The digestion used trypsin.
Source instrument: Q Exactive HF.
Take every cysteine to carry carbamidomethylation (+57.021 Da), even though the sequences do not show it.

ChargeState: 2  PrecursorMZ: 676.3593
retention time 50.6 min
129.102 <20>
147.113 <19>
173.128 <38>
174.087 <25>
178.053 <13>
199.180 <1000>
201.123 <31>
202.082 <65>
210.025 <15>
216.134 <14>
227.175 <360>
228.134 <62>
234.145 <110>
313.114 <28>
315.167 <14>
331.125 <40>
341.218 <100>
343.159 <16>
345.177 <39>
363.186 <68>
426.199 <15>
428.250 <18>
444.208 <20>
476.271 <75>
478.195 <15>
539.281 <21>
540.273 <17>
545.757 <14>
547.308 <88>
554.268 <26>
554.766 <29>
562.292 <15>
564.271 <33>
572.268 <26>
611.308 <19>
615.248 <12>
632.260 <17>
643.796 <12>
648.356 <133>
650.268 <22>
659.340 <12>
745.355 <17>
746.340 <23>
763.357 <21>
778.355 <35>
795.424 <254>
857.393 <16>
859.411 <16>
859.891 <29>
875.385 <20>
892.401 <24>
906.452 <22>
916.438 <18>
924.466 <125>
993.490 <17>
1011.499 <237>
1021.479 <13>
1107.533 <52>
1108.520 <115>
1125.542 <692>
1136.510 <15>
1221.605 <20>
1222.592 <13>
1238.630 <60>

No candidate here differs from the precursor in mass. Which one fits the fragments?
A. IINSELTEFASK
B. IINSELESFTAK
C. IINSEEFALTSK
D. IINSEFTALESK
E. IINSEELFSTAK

Final answer: D, IINSEFTALESK. Match counts for b and y ions: 10 for A, 9 for B, 10 for C, 14 for D and 9 for E.

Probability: 0.99
Assignments: 129.102 y1-H2O; 147.113 y1; 174.087 internal NS-CO; 199.180 a2; 202.082 internal NS; 216.134 y2-H2O; 227.175 b2; 228.134 internal IN; 234.145 y2; 313.114 internal NSE-H2O; 315.167 internal INS; 331.125 internal NSE; 341.218 b3; 345.177 y3-H2O; 363.186 y3; 428.250 b4; 444.208 internal INSE; 476.271 y4; 478.195 internal NSEF; 539.281 b5-H2O; 547.308 y5; 554.268 y10-H2O++; 554.766 y10-NH3++; 611.308 y11-NH3++; 648.356 y6; 795.424 y7; 859.411 b8-NH3; 906.452 y8-H2O; 924.466 y8; 993.490 y9-H2O; 1011.499 y9; 1107.533 y10-H2O; 1108.520 y10-NH3; 1125.542 y10; 1221.605 y11-NH3; 1238.630 y11